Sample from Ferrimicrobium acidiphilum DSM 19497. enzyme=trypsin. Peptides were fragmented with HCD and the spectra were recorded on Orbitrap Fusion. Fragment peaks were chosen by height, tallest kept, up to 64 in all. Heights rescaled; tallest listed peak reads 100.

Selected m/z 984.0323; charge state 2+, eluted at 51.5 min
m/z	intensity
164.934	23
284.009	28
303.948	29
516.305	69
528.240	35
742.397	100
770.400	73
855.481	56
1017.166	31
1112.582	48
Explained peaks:
516.305 y5
742.397 y7
855.481 y8
1112.582 b10
Putative peptide: LAELDDLITQLPEPTVSL
Conf.: low, 60%
Close rivals: anything else [low, 40%]
Precursor neutral mass: 1966.050 Da